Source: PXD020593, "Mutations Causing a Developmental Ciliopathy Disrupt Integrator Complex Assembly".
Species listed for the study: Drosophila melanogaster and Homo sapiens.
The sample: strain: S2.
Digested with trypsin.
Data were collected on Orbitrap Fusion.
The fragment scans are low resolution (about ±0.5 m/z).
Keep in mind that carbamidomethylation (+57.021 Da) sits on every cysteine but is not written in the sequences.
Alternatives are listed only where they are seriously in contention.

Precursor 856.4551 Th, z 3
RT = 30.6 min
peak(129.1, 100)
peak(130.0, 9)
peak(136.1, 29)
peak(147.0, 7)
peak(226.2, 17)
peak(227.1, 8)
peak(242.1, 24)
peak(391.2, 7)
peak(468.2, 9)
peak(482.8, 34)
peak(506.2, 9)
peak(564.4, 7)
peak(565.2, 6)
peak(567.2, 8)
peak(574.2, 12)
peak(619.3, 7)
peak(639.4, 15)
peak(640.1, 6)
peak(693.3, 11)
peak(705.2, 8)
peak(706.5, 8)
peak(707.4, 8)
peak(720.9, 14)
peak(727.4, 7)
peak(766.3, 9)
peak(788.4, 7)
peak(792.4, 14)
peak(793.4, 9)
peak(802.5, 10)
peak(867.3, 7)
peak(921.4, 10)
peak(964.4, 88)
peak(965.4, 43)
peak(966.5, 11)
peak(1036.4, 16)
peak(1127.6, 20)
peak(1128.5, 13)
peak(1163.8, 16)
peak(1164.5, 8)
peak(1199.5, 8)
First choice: LKPKPEIQVEDYYPTFLDMLK
Confidence in the match: 0.99
Not ruled out: nothing close
PTMs: none
Elemental formula: C121H187N25O34S
Monoisotopic mass: 2566.3393 Da
Precursor mass error: +1.6 ppm
Matched intensity: 74%
Cleavages seen: 13 of 20
Protein: Paired amphipathic helix protein Sin3a (Sin3A, A0A0B4K765)
Protein's organism: Drosophila melanogaster
Measured neutral mass: 2566.343 Da
Stretches of unproven order: L1-K2, P3-P5, I7-Q8, V9-D11, M19-L20
Peak assignments:
* 129.1 = y1-H2O
* 136.1 = imm. Y
* 147.0 = y1
* 242.1 = b2
* 391.2 = y3
* 468.2 = b8 2+
* 482.8 = y8 2+
* 506.2 = y4
* 564.4 = b5
* 619.3 = y5
* 639.4 = b11 2+
* 693.3 = b6
* 720.9 = b12 2+
* 766.3 = y6
* 788.4 = b7-H2O
* 802.5 = b13 2+
* 867.3 = y7
* 964.4 = y8
* 965.4 = y8 isotope
* 1127.6 = y9
* 1128.5 = y9 isotope
* 1163.8 = y19 2+